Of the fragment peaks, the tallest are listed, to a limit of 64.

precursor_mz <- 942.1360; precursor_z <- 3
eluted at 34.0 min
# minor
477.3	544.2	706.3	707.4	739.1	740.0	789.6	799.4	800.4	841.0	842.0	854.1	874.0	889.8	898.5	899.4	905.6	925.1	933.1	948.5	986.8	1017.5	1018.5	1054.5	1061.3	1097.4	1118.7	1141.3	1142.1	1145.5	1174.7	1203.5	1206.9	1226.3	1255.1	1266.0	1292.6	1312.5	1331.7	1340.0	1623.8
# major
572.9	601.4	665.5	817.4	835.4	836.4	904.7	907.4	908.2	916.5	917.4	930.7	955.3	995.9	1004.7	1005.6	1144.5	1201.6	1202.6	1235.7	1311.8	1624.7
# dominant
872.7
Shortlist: {"GNAIGMSSVVTTETFQGPVIETQC(+57.02)IGK": 0.99}
Theoretical neutral mass: 2823.3783 Da
Precursor error: +2.8 ppm
Bond coverage: 17 of 26
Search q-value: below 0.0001
Measured neutral mass: 2823.386 Da
Order taken from the database: G1-G5, T22-Q23, C24-K27
Labelled peaks:
477.3	y4
706.3	y6
835.4	y7
948.5	y8
1144.5	y10
572.9	y10 2+
1201.6	y11
601.4	y11 2+
665.5	y12 2+
739.1	y13 2+
789.6	y14 2+
854.1	y15 2+
904.7	y16 2+
955.3	y17 2+
1004.7	y18 2+
1054.5	y19 2+
1141.3	y21 2+
1206.9	y22 2+
544.2	b6
817.4	b9
916.5	b10
1017.5	b11
1118.7	b12
1623.8	b16
841.0	b17 2+
889.8	b18 2+
1174.7	b23 2+
799.4	b9-H2O
800.4	b9-NH3
899.4	b10-NH3
707.4	y6 13C
836.4	y7 13C
917.4	b10 13C
1145.5	y10 13C
1202.6	y11 13C

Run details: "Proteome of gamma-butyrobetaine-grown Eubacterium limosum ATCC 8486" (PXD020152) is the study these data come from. The biological source of the sample is Eubacterium limosum. Sample conditions: strain: ATCC 8486; genome: CP019962.1; material: cells; treatment: gamma-butyrobetaine as growth substrate; dose: 50 mM; medium: defined anaerobic low salt medium. The protease here was trypsin. Instrument of acquisition: Orbitrap Fusion. MS2 resolution: low (0.5 m/z tolerance).